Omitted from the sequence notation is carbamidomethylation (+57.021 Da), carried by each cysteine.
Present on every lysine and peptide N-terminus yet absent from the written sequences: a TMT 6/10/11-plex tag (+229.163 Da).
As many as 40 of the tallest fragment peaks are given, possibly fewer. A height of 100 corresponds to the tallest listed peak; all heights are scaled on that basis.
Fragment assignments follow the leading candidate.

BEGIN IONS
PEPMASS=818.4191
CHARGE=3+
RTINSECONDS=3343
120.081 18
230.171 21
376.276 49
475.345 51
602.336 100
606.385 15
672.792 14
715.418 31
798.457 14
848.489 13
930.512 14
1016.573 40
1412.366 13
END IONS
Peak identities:
  602.336 b4+
  475.345 y2+
  376.276 y1+
  1016.573 y7+
  715.418 b5+
  230.171 tag ion
  120.081 imm F
  606.385 y3+
  798.457 b6-H2O+
  930.512 b7+
  848.489 y5+
Possible identities: {"SVADITNACFEPANQMVK": "probable"}
Mods: only the fixed ones
Monoisotopic mass: 2452.2496 Da
Mass error: -5.8 ppm
From protein: Tubulin alpha chain (tuba8l4, Q7ZVI6)
Observed mass: 2452.235 Da
Cleavage: one end was not made by the enzyme
Order taken from the database: S1-D4, T6-N7, A8-E11, P12-A13, N14-Q15

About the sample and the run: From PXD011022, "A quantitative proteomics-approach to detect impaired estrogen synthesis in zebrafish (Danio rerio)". Origin (species): Danio rerio. Experimental condition: material: liver; time: 21 days exposure. Enzymatic digestion was performed using trypsin. The measurements were made on Q Exactive.